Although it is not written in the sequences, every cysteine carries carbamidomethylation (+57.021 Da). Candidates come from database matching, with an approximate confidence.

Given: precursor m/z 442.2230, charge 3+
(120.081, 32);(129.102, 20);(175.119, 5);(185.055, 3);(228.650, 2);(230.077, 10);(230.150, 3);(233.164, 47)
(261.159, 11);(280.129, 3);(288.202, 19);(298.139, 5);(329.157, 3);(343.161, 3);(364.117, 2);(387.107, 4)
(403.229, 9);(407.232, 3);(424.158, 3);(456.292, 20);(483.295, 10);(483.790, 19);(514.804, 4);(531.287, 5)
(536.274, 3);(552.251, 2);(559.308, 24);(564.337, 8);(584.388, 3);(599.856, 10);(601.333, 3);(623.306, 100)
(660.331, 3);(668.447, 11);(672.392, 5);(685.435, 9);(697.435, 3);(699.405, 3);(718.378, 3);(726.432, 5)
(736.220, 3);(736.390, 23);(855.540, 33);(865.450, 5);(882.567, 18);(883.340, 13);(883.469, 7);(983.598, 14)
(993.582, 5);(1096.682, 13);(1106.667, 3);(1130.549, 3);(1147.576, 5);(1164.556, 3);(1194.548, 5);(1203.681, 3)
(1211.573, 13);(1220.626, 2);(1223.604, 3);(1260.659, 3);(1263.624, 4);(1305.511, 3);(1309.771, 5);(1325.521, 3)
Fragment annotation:
120.081 → imm(F)
175.119 → y1
288.202 → y2
403.229 → y3
531.287 → y4
601.333 → b5-CH4SO
660.331 → y5
1147.576 → y9-CH4SO
1194.548 → y9-NH3
1211.573 → y9
Suggested sequence: IKFEM[Oxidation]EQN[Deamidated]LR
Confidence: 0.75
Alternatives: anything else, 0.25
Precursor neutral mass: 1323.647 Da

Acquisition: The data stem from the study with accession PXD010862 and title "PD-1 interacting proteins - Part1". The sample was taken from Mus musculus. Sample details: material: CD4+ effector T cells; extract: Strep-Tactin affinity purification of PD-1 complexes. Protease used: trypsin. What were the spectra measured on? Orbitrap Fusion Lumos. Note that fragments of known charge are reported as if singly charged.